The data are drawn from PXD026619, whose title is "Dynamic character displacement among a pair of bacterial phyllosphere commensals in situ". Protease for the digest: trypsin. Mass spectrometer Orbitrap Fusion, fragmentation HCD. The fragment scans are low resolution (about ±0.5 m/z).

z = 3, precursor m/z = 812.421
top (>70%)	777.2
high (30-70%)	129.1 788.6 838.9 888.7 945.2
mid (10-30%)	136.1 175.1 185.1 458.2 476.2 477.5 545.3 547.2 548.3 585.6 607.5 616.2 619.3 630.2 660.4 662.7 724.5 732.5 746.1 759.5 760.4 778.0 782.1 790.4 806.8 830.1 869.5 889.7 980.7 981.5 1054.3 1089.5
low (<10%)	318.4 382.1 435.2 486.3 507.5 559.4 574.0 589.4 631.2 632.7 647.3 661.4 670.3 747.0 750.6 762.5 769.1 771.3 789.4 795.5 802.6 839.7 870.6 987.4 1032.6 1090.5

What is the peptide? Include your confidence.
1. AEKFAIVTGASTGIGYHLAAC(+57.02)AAR (99%)

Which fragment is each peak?
y1 (175.1) | y5 (548.3) | y6 (619.3) | y7 (732.5) | y8 (869.5) | y8^2 (435.2) | y9 (1032.6) | y10 (1089.5) | y10^2 (545.3) | y14^2 (724.5) | y16^2 (788.6) | y17^2 (838.9) | y18^2 (888.7) | y19^2 (945.2) | y20^2 (980.7) | y21^2 (1054.3) | y22^3 (746.1) | b5 (547.2) | b6 (660.4) | b7 (759.5) | imm. Y (136.1) | b6 13C (661.4) | y8 13C (870.6) | y10 13C (1090.5)

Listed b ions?
b5, b6 and b7.

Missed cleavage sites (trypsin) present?
1; cleavage was missed after K3.